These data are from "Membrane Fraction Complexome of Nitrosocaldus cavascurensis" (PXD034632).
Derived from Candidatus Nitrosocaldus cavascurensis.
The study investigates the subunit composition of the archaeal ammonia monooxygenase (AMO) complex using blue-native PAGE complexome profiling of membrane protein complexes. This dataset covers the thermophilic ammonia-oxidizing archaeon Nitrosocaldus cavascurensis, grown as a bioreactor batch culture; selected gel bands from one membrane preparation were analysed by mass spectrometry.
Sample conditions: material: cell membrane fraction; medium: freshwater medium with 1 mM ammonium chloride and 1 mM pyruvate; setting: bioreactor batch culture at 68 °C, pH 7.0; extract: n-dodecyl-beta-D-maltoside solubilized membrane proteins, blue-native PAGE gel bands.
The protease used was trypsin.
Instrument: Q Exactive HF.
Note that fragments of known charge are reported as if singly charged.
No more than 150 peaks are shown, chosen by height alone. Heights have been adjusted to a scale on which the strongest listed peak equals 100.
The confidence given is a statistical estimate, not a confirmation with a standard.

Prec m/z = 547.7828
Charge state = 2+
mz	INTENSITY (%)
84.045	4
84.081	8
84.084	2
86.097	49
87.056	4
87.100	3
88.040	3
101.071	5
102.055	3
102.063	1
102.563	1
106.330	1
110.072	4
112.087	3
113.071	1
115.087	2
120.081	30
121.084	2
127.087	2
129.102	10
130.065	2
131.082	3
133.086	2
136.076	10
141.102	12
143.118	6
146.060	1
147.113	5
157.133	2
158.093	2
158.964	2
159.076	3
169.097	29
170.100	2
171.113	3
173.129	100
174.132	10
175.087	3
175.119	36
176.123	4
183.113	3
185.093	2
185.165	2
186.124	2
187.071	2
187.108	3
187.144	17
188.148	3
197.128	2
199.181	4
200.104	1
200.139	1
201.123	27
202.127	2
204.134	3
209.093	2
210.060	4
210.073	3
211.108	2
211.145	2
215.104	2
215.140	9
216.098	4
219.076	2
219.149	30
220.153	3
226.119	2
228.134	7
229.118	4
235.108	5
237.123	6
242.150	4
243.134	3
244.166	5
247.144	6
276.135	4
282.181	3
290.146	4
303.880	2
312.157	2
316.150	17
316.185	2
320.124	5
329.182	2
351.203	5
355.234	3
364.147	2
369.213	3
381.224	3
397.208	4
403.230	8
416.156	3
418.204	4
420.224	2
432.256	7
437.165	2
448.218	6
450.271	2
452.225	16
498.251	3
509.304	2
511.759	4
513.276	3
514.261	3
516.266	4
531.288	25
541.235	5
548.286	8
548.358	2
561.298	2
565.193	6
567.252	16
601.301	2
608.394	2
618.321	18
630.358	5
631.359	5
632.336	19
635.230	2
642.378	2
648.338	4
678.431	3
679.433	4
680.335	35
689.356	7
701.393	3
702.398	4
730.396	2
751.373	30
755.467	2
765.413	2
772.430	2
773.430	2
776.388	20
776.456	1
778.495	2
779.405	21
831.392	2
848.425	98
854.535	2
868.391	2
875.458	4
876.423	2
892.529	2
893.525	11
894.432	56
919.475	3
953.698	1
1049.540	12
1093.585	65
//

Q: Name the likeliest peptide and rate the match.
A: SIDFTIQDR (0.90)

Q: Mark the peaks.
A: y1 (175.119), y2 (290.146), y3 (418.204), y4 (531.288), y5 (632.336), y6 (779.405), y7 (894.432), b2 (201.123), b3 (316.150), y1-NH3 (158.093), y4-H2O (513.276), y4-NH3 (514.261), y7-H2O (876.423), b2-H2O (183.113), a2 (173.129), int DFT (364.147), Q-NH3 immonium (84.045), L/I immonium (86.097), D immonium (88.040), Q immonium (101.071), R-NH3 immonium (112.087), F immonium (120.081), L/I immonium isotope (87.100), F immonium isotope (121.084), a2 isotope (174.132), y1 isotope (176.123), b2 isotope (202.127)